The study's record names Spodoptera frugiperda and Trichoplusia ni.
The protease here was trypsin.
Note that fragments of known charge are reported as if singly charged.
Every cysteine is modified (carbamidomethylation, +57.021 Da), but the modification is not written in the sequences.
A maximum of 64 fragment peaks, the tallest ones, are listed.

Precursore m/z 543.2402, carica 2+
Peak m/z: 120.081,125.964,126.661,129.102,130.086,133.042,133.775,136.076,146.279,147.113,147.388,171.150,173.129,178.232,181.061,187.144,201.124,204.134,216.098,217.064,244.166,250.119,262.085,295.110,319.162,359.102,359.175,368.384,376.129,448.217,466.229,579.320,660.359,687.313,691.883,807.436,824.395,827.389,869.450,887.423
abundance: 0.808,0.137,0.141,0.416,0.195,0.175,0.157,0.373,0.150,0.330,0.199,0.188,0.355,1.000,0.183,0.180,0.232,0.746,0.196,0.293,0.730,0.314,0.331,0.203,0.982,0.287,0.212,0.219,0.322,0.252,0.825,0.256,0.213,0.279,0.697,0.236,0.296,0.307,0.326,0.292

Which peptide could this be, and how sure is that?
M(ox)NNMIFN(deam)GK
Reliability: firm

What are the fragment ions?
- 319.162: y3
- 466.229: y4
- 120.081: F immonium
- 204.134: y2
- 129.102: y1-H2O
- 262.085: b2
- 147.113: y1
- 376.129: b3
- 824.395: y7
- 359.102: b3-NH3
- 579.320: y5
- 448.217: y4-H2O
- 359.175: internal-NMI
- 130.086: y1-NH3

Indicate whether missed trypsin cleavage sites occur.
No site was missed.

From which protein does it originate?
Inner centromere protein A (LOC118279359, A0A9R0EX70, Spodoptera frugiperda), residues 568 to 576; the same sequence is also encoded elsewhere (other genes: 2).

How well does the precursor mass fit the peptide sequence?
By calculation the m/z is 543.2414, which means an error of -2.1 ppm.